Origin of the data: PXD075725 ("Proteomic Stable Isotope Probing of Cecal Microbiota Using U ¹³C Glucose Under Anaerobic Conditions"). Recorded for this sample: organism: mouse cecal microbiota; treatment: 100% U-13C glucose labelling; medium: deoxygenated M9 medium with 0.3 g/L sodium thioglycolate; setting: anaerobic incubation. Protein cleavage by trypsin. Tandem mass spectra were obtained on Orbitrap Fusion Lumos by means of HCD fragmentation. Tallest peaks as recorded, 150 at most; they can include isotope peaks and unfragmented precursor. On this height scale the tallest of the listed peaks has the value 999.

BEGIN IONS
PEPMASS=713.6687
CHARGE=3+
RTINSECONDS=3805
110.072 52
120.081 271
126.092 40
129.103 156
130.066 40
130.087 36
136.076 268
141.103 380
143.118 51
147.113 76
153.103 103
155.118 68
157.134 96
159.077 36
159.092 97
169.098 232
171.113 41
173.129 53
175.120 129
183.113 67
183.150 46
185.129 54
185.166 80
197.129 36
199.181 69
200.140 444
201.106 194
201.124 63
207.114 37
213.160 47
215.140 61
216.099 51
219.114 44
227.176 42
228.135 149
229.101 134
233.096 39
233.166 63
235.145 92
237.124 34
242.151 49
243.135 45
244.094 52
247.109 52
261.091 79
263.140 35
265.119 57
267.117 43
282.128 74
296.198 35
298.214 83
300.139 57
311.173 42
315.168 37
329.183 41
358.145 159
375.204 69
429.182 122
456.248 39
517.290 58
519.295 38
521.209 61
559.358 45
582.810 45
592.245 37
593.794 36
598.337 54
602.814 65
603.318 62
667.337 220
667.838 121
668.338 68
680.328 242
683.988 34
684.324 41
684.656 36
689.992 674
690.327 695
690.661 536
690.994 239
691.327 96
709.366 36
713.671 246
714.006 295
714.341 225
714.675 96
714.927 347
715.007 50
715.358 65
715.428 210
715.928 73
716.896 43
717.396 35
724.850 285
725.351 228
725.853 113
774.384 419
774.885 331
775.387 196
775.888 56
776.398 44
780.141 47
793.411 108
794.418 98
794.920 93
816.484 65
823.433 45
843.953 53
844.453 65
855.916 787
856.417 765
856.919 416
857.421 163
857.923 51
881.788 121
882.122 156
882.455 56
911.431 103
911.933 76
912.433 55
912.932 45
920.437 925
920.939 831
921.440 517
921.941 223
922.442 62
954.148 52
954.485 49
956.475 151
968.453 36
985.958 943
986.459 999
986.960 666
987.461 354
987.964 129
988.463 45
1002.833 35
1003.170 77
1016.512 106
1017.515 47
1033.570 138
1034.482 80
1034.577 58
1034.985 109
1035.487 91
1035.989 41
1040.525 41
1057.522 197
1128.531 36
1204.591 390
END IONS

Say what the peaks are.
120.081 is imm F, 136.076 is imm Y, 141.103 is a2, 169.098 is b2, 175.120 is y1, 201.106 is internal-PM-CO, 216.099 is internal-EN-CO, 229.101 is internal-PM, 233.096 is internal-ME-CO, 235.145 is internal-YV-CO, 242.151 is internal-LQ, 244.094 is internal-EN, 261.091 is internal-ME, 263.140 is internal-YV, 282.128 is b3-H2O, 300.139 is b3, 358.145 is internal-PME, 429.182 is b4, 521.209 is internal-PMEY, 592.245 is b5, 602.814 is y9++, 603.318 is y9++ isotope, 667.337 is y10++, 667.838 is y10++ isotope, 668.338 is y10++ 2nd isotope, 689.992 is y16+++, 690.327 is y16+++ isotope, 690.661 is y16+++ 2nd isotope, 690.994 is y16+++ 3rd isotope, 713.671 is parent+++, 714.006 is parent+++ isotope, 714.341 is parent+++ 2nd isotope, 714.675 is parent+++ 3rd isotope, 724.850 is y11++, 725.351 is y11++ isotope, 725.853 is y11++ 2nd isotope, 774.384 is y12++, 774.885 is y12++ isotope, 775.387 is y12++ 2nd isotope, 775.888 is y12++ 3rd isotope, 855.916 is y13++, 856.417 is y13++ isotope, 856.919 is y13++ 2nd isotope, 857.421 is y13++ 3rd isotope, 911.431 is y14-H2O++, 911.933 is y14-H2O++ isotope, 912.433 is y14-H2O++ 2nd isotope, 912.932 is y14-H2O++ 3rd isotope, 920.437 is y14++, 920.939 is y14++ isotope, 921.440 is y14++ 2nd isotope, 921.941 is y14++ 3rd isotope, 985.958 is y15++, 986.459 is y15++ isotope, 986.960 is y15++ 2nd isotope, 987.461 is y15++ 3rd isotope, 1034.482 is y16++, 1034.985 is y16++ isotope, 1035.487 is y16++ 2nd isotope, 1035.989 is y16++ 3rd isotope, 1040.525 is y8-NH3

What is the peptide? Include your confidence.
APMEYVDEFLQNQENRR (near certain)